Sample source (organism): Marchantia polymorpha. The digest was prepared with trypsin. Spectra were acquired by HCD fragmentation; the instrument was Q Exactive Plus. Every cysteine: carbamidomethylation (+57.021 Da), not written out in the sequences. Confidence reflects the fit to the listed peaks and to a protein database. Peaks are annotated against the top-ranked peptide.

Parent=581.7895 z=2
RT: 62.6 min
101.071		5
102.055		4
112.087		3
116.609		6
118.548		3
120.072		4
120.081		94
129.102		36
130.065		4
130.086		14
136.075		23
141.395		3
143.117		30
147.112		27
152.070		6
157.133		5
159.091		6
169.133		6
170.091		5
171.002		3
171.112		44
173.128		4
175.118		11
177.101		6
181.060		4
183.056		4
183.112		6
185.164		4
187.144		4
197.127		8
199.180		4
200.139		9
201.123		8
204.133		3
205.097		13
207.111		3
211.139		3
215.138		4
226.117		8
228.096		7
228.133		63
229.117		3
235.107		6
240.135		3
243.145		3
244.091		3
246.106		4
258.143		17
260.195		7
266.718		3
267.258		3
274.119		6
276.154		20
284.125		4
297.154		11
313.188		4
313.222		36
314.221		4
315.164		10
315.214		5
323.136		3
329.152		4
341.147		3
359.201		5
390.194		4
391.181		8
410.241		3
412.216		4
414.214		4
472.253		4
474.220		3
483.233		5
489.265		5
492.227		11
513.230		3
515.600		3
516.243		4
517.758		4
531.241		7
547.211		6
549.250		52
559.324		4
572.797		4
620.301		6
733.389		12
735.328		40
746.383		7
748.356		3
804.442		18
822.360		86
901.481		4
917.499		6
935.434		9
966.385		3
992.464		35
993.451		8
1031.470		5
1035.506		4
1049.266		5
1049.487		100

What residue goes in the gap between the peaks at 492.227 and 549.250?
The residue mass of glycine (G) is 57.021, which matches the gap of 57.023.

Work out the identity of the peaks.
102.055	E immonium
129.102	y1-H2O
130.086	y1-NH3
143.117	a2
147.112	y1
159.091	W immonium
171.112	b2
173.128	internal LS-CO
183.112	internal LS-H2O
200.139	a3
201.123	internal LS
228.133	b3
258.143	y2-H2O
274.119	internal SW
276.154	y2
315.164	internal GGLS
391.181	y3
410.241	b5-H2O
474.220	y4-H2O
492.227	y4
516.243	y10-H2O++
531.241	y5-H2O
549.250	y5
735.328	y6
822.360	y7
935.434	y8
992.464	y9
1031.470	y10-H2O
1049.487	y10

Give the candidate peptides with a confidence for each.
1. IGGLSWGTDEK - 0.99

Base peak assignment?
Ion y10 is the peak at m/z 1049.487: the last 10 residues (GGLSWGTDEK), charge 1+.

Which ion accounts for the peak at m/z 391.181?
The signal at m/z 391.181 is annotated y3: the last 3 residues (DEK), charge 1+.

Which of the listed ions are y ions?
y1, y2, y3, y4, y5, y6, y7, y8, y9 and y10.

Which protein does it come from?
RRM domain-containing protein (AXG93_4586s1000, A0A176WDC2), residues 42 to 52; number of other genes with the same peptide: 1.